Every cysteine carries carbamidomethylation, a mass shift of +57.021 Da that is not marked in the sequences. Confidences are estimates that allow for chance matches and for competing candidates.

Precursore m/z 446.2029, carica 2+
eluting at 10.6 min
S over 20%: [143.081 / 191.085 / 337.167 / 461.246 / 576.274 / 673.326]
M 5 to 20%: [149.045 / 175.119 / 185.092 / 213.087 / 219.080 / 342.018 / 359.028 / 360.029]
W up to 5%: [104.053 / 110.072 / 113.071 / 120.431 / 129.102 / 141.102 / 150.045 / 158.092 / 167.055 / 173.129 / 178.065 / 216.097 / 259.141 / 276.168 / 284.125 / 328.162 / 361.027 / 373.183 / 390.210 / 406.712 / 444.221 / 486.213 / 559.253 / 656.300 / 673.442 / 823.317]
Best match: SMPDANTR, almost certain, 99%
Molecular formula: C34H58N12O14S; Calculated mass: 890.3916 Da; Backbone bonds with an ion: 6 of 7; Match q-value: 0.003; From protein: Complement component C9 (c9, A0A1S3LT49); Residues: 482-489; Observed mass: 890.391 Da; Order not fixed by the main ion series: S1-M2
Marked peaks: {"337.167": "y(6)++", "673.326": "y(6)", "461.246": "y(4)", "576.274": "y(5)", "191.085": "a(2)", "213.087": "int. PD", "185.092": "int. PD-CO", "219.080": "b(2)", "175.119": "y(1)", "390.210": "y(3)", "656.300": "y(6)-NH3", "284.125": "int. PDA", "158.092": "y(1)-NH3", "328.162": "y(6)-H2O++", "104.053": "M immonium", "259.141": "y(2)-NH3", "559.253": "y(5)-NH3", "373.183": "y(3)-NH3", "276.168": "y(2)", "444.221": "y(4)-NH3", "216.097": "int. NT"}

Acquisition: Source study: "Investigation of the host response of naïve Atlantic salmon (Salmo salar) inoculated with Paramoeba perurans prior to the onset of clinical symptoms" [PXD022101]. The biological material was derived from Salmo salar. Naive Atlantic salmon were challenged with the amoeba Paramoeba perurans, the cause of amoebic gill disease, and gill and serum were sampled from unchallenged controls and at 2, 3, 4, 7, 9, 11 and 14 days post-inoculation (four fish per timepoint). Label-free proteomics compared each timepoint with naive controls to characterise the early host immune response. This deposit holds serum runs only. The protein sample was treated with trypsin for digestion. Spectra from Q Exactive, fragmentation method HCD.